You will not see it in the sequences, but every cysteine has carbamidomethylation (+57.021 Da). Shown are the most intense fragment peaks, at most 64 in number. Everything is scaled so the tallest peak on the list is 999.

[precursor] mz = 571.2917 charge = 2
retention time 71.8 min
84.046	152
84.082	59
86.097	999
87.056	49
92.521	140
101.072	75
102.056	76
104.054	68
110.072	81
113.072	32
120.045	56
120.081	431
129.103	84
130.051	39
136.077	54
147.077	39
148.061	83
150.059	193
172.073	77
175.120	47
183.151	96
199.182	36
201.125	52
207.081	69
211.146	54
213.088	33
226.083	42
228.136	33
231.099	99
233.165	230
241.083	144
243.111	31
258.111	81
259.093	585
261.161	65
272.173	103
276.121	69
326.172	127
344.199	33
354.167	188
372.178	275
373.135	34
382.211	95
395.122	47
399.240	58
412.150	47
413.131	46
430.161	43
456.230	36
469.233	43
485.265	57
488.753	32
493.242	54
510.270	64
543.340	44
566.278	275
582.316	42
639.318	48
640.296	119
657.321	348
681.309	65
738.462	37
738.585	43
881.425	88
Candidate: EEIIPLGNQE
Probability correct: 99%
Runners-up: none close
Modifications: none
Calculated mass: 1140.5663 Da
Share of listed intensity explained: 57%
Bond coverage: 6 of 9
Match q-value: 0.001
Peptide ends: one end was not made by the enzyme
Peak labels:
84.046 → imm E-H2O
86.097 → imm L/I
87.056 → imm N
101.072 → imm Q
102.056 → a1
130.051 → y1-H2O
148.061 → y1
172.073 → int GN
183.151 → int IP-CO
211.146 → int IP
231.099 → a2
241.083 → b2-H2O
243.111 → int NQ
258.111 → y2-H2O
259.093 → b2
276.121 → y2
354.167 → b3-H2O
372.178 → b3
373.135 → y3-NH3
382.211 → int PLGN
430.161 → y4-NH3
485.265 → b4
510.270 → int PLGNQ
582.316 → b5
639.318 → y6-H2O
640.296 → y6-NH3
657.321 → y6

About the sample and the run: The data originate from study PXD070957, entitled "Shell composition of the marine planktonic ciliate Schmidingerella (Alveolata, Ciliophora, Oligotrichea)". Protein cleavage by trypsin. MS instrument: Q Exactive | fragmentation: HCD.